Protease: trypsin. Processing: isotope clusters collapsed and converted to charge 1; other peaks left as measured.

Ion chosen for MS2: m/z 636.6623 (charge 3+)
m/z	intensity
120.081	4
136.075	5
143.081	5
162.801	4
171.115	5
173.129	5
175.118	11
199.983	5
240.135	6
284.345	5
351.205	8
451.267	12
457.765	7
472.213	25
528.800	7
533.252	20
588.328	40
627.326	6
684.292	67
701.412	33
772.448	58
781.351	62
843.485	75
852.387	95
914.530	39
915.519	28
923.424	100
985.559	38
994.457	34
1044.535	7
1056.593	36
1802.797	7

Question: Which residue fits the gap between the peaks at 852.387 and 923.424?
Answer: Spacing 71.037 -> alanine (A), residue mass 71.037.

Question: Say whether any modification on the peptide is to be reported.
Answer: No modifications to list.

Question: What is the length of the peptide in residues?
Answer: 18 residues in total.

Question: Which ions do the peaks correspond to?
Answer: 923.424: b9; 852.387: b8; 843.485: y7; 684.292: b6; 781.351: b7; 772.448: y6; 588.328: y4; 914.530: y8; 985.559: y9; 1056.593: y10; 994.457: b10; 701.412: y5; 472.213: b4; 533.252: b11 2+; 451.267: y3; 175.118: y1; 351.205: y5 2+; 528.800: y10 2+; 457.765: y8 2+; 240.135: PAA internal; 136.075: Imm-Y; 143.081: AA internal

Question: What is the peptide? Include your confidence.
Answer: AREDPDPAAAAAALHYLR
Certainty: secure, 99%

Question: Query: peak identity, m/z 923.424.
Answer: It is b9 at m/z 923.424: the first 9 residues (AREDPDPAA), charge 1+.